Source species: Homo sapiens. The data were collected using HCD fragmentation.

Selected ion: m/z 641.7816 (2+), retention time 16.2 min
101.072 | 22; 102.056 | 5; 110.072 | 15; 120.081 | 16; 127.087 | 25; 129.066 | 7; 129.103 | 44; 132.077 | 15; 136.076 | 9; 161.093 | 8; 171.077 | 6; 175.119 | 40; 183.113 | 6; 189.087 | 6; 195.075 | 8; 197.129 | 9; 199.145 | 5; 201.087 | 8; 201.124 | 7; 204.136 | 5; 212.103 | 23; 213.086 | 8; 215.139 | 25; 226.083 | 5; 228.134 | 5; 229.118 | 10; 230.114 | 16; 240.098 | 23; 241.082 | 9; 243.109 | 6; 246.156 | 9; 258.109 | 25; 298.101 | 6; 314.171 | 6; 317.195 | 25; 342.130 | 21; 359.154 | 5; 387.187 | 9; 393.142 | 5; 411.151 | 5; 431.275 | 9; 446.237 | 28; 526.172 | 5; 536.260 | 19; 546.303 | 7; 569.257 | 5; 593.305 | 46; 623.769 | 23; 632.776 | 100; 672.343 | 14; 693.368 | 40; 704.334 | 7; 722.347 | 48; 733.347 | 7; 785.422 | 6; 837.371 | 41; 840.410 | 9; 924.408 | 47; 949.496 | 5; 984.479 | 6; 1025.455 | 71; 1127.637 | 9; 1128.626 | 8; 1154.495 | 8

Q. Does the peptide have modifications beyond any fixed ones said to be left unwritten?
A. The answer is no.

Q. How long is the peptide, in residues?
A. Its length is 11 residues.

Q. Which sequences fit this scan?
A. QETSDEFEAAR
Match confidence: near certain

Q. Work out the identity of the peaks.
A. 175.119 (y1), 246.156 (y2), 317.195 (y3), 446.237 (y4), 593.305 (y5), 722.347 (y6), 837.371 (y7), 924.408 (y8), 1025.455 (y9), 1154.495 (y10), 258.109 (b2), 359.154 (b3), 704.334 (y6-H2O), 240.098 (b2-H2O), 241.082 (b2-NH3), 342.130 (b3-NH3), 101.072 (a1), 230.114 (a2), 632.776 (p-H2O²⁺), 161.093 (internal-TS-CO), 171.077 (internal-TS-H2O), 189.087 (internal-TS), 201.087 (internal-EA), 102.056 (imm(E)), 120.081 (imm(F))

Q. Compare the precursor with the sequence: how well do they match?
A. Since the calculated m/z is 641.7809, the error works out to +1.0 ppm.

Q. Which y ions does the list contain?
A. y1, y2, y3, y4, y5, y6, y7, y8, y9 and y10.

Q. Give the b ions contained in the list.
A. b2 and b3.

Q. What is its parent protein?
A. Structural maintenance of chromosomes protein 1A (SMC1A, Q14683), residues 1039 to 1049.